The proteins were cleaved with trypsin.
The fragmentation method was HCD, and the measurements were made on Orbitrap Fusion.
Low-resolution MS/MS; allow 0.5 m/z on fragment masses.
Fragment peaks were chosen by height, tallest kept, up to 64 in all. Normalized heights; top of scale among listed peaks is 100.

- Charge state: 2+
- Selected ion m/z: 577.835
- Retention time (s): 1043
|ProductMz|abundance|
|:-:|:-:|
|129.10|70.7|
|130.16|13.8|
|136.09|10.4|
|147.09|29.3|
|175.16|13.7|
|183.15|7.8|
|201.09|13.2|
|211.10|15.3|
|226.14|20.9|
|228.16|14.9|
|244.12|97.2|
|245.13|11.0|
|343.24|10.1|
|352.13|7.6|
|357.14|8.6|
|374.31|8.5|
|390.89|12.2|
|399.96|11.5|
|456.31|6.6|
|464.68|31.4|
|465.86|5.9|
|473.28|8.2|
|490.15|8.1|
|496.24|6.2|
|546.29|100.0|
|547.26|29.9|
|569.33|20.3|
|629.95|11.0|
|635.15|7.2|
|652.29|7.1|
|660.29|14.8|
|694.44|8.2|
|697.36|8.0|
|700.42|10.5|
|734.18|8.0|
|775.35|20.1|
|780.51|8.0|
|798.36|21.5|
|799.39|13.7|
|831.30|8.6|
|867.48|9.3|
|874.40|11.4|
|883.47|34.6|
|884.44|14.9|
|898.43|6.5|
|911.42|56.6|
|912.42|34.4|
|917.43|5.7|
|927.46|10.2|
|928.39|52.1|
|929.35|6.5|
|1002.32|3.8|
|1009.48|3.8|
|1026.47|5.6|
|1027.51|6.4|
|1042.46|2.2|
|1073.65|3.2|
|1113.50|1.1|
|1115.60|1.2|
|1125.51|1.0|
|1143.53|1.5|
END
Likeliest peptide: KDLRELQPR
How sure: 98%
Alternatives: nothing close
Modifications: none; Cleavages seen: 5 of 8; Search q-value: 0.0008; Protein's organism: Mus musculus; Neutral mass: 1153.655 Da; Residues the ladder does not order: R4-Q7
Matched peaks:
m/z 175.16: y1
m/z 226.14: b2-H2O
m/z 244.12: b2
m/z 357.14: b3
m/z 390.89: y6-H2O^2+
m/z 399.96: y6^2+ or y3
m/z 456.31: y7^2+
m/z 798.36: y6
m/z 799.39: y6 isotope
m/z 883.47: b7
m/z 884.44: b7 isotope
m/z 911.42: y7
m/z 912.42: y7 isotope
m/z 1009.48: y8-NH3
m/z 1026.47: y8